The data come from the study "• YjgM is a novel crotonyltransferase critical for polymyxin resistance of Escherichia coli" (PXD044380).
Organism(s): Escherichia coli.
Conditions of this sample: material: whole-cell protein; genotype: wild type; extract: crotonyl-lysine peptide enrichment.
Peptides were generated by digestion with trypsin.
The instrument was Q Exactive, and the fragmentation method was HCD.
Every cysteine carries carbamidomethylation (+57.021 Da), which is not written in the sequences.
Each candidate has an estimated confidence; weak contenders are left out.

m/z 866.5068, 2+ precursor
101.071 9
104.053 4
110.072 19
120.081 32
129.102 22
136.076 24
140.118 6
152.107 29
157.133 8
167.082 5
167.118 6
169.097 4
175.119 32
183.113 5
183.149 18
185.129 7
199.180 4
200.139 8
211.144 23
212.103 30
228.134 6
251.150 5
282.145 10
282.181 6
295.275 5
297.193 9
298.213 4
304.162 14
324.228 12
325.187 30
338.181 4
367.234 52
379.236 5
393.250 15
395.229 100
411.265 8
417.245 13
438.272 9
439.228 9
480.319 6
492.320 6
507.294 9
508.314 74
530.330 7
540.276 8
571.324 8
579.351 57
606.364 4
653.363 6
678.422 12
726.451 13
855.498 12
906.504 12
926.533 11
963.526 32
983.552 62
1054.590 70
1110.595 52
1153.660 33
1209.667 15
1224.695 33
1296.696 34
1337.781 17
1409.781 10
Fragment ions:
- immonium Q, 101.071
- internal AI-CO, 157.133
- y1, 175.119
- a2, 183.113
- internal AI, 185.129
- internal VAG, 228.134
- b3, 282.145
- internal AIL, 298.213
- y2, 304.162
- a4, 367.234
- b4, 395.229
- y3, 417.245
- a5, 480.319
- b5, 508.314
- y4, 530.330
- b6, 579.351
- b7, 678.422
- y5, 726.451
- y6, 855.498
- y7, 926.533
- y8, 983.552
- y9, 1054.590
- y10, 1153.660
- y11, 1224.695
- y12, 1337.781
Rank 1: [-17.0265]-QVAILAVAGAEK[+68.0262]IIER
Confidence: very strong, 99%
Mods: cyclisation to pyroglutamate on the N-terminus and crotonylation on K12 | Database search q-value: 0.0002 | Species: Escherichia coli | Observed mass: 1730.999 Da | Stretches of unproven order: Q1-A3